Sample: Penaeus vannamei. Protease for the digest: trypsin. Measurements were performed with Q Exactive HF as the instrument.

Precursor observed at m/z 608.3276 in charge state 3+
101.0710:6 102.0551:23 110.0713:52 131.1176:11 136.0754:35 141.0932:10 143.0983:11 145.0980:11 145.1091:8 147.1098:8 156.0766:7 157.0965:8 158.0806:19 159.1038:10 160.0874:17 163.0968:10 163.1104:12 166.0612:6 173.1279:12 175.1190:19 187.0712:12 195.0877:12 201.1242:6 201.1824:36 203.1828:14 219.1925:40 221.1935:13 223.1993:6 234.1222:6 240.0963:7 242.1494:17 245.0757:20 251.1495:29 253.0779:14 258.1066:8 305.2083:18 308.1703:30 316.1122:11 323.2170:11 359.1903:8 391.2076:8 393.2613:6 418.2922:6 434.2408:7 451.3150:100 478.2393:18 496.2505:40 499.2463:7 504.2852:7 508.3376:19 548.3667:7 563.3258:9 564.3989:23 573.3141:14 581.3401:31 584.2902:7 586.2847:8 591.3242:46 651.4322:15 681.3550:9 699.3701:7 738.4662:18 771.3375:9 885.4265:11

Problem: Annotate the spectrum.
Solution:
101.0710,immonium Q
102.0551,immonium E
242.1494,b2
316.1122,ADE internal
359.1903,ASSL internal
451.3150,y1
499.2463,b4
564.3989,y2
586.2847,b5
651.4322,y3
681.3550,b6-H2O
699.3701,b6
738.4662,y4
885.4265,b8

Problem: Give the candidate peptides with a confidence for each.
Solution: LQQESIADEASSLK(itraq8)
How sure: 99%

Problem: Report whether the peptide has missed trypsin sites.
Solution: No, none.

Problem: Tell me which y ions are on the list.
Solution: y1, y2, y3 and y4.

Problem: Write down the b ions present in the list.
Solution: b2, b4, b5, b6 and b8.

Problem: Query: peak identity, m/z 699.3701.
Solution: Identity of m/z 699.3701: b6 - the first 6 residues (LQQESI), charge 1+.